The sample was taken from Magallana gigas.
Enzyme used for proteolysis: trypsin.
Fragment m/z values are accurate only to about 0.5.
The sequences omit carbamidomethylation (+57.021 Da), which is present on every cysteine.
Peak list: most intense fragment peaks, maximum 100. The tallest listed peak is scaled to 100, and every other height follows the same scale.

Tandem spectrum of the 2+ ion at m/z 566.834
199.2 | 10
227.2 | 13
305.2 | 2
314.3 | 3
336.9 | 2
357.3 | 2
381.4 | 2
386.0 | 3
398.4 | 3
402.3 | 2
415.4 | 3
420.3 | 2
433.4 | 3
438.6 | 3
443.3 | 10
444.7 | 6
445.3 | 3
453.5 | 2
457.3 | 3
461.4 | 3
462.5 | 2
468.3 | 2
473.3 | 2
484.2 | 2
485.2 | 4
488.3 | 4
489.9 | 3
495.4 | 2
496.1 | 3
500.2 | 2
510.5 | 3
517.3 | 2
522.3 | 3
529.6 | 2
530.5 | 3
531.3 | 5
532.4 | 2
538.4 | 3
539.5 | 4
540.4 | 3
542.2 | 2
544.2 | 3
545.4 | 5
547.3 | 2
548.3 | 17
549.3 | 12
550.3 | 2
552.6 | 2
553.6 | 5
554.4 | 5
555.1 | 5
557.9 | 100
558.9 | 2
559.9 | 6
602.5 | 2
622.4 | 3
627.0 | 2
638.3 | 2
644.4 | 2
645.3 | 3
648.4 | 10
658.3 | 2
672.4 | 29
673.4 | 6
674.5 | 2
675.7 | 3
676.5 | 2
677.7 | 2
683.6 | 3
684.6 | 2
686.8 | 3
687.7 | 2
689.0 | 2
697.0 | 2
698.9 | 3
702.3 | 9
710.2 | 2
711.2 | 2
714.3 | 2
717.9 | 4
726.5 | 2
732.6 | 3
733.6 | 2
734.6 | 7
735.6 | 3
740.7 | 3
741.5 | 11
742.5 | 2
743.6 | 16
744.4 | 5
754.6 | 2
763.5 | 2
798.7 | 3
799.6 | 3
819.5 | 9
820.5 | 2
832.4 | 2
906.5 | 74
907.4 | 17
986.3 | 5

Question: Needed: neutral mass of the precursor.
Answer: The calculation (m/z − 1.00728) × 2 returns 1131.653 Da.

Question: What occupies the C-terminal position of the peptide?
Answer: Residue: lysine (K).

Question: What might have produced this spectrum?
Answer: LLSFPSVIEK
Est. probability: 0.99
Other contenders: none found

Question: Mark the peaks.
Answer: a2 = 199.2; b2 = 227.2; b3 = 314.3; b4-H2O = 443.3; b4 = 461.4; y4 = 488.3; parent-H2O^2+ = 557.9; b6 = 645.3; y6 = 672.4; y6 iso1 = 673.4; b7 = 744.4; y7 = 819.5; y7 iso1 = 820.5; y8 = 906.5; y8 iso1 = 907.4